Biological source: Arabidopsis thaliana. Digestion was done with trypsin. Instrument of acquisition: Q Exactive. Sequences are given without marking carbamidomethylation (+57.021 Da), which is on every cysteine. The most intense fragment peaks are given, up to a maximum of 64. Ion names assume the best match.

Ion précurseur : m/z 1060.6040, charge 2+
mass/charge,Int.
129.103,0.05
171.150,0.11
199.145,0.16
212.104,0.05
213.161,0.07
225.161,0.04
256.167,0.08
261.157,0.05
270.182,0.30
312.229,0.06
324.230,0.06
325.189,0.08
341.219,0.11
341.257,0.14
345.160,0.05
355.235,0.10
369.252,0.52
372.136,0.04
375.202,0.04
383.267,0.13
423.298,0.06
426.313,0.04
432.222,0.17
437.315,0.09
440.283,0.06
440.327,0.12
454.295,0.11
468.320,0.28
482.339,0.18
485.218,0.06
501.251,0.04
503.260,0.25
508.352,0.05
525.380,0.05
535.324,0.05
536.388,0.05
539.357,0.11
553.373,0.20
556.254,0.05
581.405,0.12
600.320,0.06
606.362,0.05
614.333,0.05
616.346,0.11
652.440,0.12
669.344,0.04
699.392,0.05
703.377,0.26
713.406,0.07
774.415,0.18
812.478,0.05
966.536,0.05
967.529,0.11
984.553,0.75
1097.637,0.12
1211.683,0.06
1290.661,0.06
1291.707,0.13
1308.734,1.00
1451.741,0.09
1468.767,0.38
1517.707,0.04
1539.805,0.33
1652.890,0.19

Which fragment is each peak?
m/z 261.157: y2 +NK
m/z 375.202: y3 +N
m/z 432.222: y4 +G
m/z 503.260: y5 +A
m/z 616.346: y6 +I
m/z 703.377: y7 +S
m/z 774.415: y8 +A
m/z 984.553: y10 +PL
m/z 1097.637: y11 +L
m/z 1211.683: y12 +N
m/z 1308.734: y13 +P
m/z 1468.767: y14 +C
m/z 1539.805: y15 +A
m/z 1652.890: y16 +L
m/z 199.145: b2 +VV
m/z 312.229: b3 +L
m/z 369.252: b4 +G
m/z 468.320: b5 +V
m/z 581.405: b6 +L
m/z 652.440: b7 +A
m/z 812.478: b8 +C
m/z 129.103: y1-H2O
m/z 966.536: y10-H2O
m/z 967.529: y10-NH3
m/z 1291.707: y13-NH3
m/z 1451.741: y14-NH3
m/z 171.150: a2
m/z 341.257: a4
m/z 440.327: a5
m/z 212.104: internal PN
m/z 213.161: internal VL
m/z 270.182: internal VLG
m/z 324.230: internal LPL
m/z 325.189: internal PNL
m/z 341.219: internal GVLA
m/z 345.160: internal LAC
m/z 372.136: internal CPN
m/z 383.267: internal LGVL
m/z 485.218: internal CPNL
m/z 535.324: internal PNLPL
m/z 606.362: internal PNLPLA

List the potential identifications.
1. VVLGVLACPNLPLASIAGNNK, 99%

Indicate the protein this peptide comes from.
3'(2'),5'-bisphosphate nucleotidase 1 (SAL1, Q42546), residues 160 to 180 (shared; other genes: 2).

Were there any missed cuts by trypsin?
Zero missed sites.

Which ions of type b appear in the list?
b2, b3, b4, b5, b6, b7 and b8.